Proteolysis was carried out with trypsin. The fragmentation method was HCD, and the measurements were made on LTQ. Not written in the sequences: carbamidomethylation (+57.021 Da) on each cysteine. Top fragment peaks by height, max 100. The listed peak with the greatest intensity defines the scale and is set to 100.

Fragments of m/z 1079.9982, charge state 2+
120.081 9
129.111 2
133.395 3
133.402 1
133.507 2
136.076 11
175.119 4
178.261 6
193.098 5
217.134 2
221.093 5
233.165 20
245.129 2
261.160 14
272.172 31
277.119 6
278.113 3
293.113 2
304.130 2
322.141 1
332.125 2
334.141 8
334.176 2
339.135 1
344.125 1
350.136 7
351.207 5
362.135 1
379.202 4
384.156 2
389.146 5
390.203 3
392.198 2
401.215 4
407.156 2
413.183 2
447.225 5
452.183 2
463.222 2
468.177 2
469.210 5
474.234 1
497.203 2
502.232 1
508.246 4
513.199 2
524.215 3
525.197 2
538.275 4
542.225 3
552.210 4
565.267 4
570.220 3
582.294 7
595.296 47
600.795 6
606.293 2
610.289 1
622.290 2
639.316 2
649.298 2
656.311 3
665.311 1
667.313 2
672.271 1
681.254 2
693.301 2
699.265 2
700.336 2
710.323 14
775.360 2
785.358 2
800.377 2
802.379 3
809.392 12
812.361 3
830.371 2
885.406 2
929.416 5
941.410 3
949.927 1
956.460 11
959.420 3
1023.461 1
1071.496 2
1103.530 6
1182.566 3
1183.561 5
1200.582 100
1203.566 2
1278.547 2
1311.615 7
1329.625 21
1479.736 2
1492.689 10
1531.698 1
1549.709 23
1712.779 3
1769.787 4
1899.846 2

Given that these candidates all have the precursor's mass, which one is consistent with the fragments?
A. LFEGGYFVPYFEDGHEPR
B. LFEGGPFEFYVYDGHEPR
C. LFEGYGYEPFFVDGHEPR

The peptide is LFEGYGYEPFFVDGHEPR (C). Matching the b and y ions to the spectrum gives 16 for A, 14 for B and 28 for C.

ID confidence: 0.99
Marked peaks:
y1: 175.119
y2: 272.172
y3: 401.215
y4: 538.275
y5: 595.296
y6: 710.323
y7: 809.392
y8: 956.460
y9: 1103.530
y10: 1200.582
y10++: 600.795
y11: 1329.625
y11++: 665.311
y12: 1492.689
y13: 1549.709
y13++: 775.360
y14: 1712.779
y15: 1769.787
y15++: 885.406
y16++: 949.927
y17++: 1023.461
b2: 261.160
b3: 390.203
b4: 447.225
b5: 610.289
b6: 667.313
b7: 830.371
b8: 959.420
y6-NH3: 693.301
y10-H2O: 1182.566
y10-NH3: 1183.561
y11-H2O: 1311.615
y11-H2O++: 656.311
y13-H2O: 1531.698
b6-H2O: 649.298
b7-H2O: 812.361
b8-H2O: 941.410
a2: 233.165
a5: 582.294
a6: 639.316
a7: 802.379
p-NH3++: 1071.496
internal-GY-CO: 193.098
internal-PF-CO: 217.134
internal-GY: 221.093
internal-PF: 245.129
internal-FE: 277.119
internal-GYG: 278.113
internal-YE: 293.113
internal-EGY-H2O: 332.125
internal-FEG: 334.141
internal-EGY: 350.136
internal-YGY: 384.156
internal-PFF: 392.198
internal-EGYG: 407.156
internal-FEGY: 497.203
internal-YGYE: 513.199
internal-PFFVD: 606.293
imm(F): 120.081
imm(Y): 136.076